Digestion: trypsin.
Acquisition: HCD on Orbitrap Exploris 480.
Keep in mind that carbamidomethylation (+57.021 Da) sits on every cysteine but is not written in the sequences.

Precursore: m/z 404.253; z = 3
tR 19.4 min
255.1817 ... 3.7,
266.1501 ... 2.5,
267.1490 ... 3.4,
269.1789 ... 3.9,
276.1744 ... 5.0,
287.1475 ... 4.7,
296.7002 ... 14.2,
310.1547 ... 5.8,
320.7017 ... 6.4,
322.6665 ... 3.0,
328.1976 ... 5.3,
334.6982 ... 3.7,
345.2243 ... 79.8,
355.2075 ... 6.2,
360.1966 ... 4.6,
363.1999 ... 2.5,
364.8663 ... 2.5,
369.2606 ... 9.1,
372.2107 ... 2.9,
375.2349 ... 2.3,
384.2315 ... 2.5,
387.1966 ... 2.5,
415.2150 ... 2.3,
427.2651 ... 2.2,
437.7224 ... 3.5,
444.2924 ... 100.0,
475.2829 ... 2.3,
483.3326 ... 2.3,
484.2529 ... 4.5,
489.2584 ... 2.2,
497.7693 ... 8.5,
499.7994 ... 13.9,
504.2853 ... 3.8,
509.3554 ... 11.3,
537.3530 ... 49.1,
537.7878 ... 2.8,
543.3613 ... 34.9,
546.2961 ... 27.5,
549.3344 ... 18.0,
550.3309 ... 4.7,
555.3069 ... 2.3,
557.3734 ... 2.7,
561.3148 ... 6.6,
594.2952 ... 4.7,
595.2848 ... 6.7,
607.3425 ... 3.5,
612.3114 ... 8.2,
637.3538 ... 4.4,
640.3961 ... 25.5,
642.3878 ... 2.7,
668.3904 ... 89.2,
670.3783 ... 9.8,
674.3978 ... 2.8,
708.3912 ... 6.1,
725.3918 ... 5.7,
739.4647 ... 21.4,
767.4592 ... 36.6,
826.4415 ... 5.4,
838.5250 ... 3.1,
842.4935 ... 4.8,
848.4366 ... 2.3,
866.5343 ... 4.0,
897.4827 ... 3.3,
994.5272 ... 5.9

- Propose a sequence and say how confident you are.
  {"LVRPAMVVVAR": 0.99}

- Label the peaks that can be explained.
  269.1789 -> b5 2+, 328.1976 -> y3-NH3, 334.6982 -> b6 2+, 345.2243 -> y3, 369.2606 -> b3, 384.2315 -> b7 2+, 427.2651 -> y4-NH3, 444.2924 -> y4, 499.7994 -> y9 2+, 509.3554 -> a5, 537.3530 -> b5, 543.3613 -> y5, 549.3344 -> y10 2+, 640.3961 -> a6, 668.3904 -> b6, 674.3978 -> y6, 739.4647 -> a7, 767.4592 -> b7, 842.4935 -> y8, 866.5343 -> b8
Apparently also in the isolation window: TFFKPPATLQEHAK (4+, m/z 404.47): 355.2075 -> y3, 484.2529 -> y4, 612.3114 -> y5, 725.3918 -> y6, 826.4415 -> y7, 897.4827 -> y8, 994.5272 -> y9